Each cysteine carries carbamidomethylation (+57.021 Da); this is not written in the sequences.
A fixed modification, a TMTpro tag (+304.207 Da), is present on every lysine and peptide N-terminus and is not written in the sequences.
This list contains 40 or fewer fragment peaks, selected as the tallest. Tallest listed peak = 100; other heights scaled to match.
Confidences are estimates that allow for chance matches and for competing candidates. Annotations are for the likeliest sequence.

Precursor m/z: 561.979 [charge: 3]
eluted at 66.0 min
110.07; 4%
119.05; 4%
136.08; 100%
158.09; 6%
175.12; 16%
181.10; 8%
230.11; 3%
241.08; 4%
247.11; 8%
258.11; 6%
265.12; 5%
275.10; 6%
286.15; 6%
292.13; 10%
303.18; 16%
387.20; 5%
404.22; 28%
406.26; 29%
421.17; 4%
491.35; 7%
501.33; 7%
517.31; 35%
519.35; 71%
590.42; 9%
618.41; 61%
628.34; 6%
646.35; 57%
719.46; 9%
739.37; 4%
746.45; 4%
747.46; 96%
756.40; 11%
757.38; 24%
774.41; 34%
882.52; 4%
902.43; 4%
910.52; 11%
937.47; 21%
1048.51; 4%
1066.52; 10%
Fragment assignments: 175.12 is y1, 303.18 is y3, 404.22 is y4, 517.31 is y5, 646.35 is y6, 774.41 is y7, 937.47 is y8, 1066.52 is y9, 406.26 is b1, 519.35 is b2, 618.41 is b3, 747.46 is b4, 910.52 is b5, 158.09 is y1-NH3, 286.15 is y3-NH3, 387.20 is y4-NH3, 628.34 is y6-H2O, 756.40 is y7-H2O, 757.38 is y7-NH3, 1048.51 is y9-H2O, 501.33 is b2-H2O, 491.35 is a2, 590.42 is a3, 719.46 is a4, 882.52 is a5, 230.11 is int TGA, 258.11 is int QE, 292.13 is int YQ, 421.17 is int EYQ, 136.08 is imm. Y
Possible peptides:
* TLVEYQELTGAR (secure)
Modified residues: only the fixed ones; Calculated mass: 1682.9164 Da; Matched intensity: 93%; Bonds covered: 10 of 11; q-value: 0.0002; Neutral mass: 1682.915 Da

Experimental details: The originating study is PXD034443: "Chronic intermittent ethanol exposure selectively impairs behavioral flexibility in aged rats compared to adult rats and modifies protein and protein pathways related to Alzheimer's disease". Derived from Rattus norvegicus. Recorded for this sample: material: hippocampus; time: aged (70 weeks old at start); tmt mix: ethanol gavage and water gavage rats; fraction: 23. The sample was digested using trypsin. Analysis was carried out on Q Exactive HF.